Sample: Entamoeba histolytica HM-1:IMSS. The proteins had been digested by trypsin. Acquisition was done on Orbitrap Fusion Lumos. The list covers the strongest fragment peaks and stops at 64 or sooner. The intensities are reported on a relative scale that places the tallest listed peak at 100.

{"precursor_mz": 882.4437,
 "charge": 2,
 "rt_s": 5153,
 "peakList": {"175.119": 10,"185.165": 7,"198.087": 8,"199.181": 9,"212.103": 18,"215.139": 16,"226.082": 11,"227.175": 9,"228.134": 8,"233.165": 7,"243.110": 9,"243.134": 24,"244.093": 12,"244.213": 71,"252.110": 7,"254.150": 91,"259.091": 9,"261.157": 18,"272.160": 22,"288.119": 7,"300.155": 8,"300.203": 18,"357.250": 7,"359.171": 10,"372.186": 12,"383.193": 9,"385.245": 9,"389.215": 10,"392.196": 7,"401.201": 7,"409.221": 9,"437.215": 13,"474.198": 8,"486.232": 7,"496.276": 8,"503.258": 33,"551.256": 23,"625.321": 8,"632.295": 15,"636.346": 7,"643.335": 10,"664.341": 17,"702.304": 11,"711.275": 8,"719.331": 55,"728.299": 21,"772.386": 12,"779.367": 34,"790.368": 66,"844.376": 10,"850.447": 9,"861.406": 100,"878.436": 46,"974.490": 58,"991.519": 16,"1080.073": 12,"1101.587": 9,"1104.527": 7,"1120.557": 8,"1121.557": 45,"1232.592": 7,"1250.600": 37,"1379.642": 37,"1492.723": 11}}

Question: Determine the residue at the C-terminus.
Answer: Lysine, i.e. K.

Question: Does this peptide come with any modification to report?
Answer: No.

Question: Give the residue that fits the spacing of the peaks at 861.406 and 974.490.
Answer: The spacing of 113.084 matches leucine or isoleucine (L/I), whose residue mass is 113.084.

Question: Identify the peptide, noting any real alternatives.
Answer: GTLLEEFLAASENQNK
Confidence: 99%

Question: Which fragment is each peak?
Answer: 261.157 y2 | 389.215 y3 | 503.258 y4 | 632.295 y5 | 719.331 y6 | 790.368 y7 | 861.406 y8 | 974.490 y9 | 1121.557 y10 | 1250.600 y11 | 1379.642 y12 | 1492.723 y13 | 272.160 b3 | 385.245 b4 | 643.335 b6 | 372.186 y3-NH3 | 486.232 y4-NH3 | 702.304 y6-NH3 | 844.376 y8-NH3 | 1104.527 y10-NH3 | 1232.592 y11-H2O | 254.150 b3-H2O | 496.276 b5-H2O | 625.321 b6-H2O | 772.386 b7-H2O | 357.250 a4 | 199.181 int LL-CO | 215.139 int TL | 226.082 int EN-H2O | 227.175 int LL | 243.110 int NQ | 243.134 int LE | 244.093 int EN | 259.091 int EE | 288.119 int ASE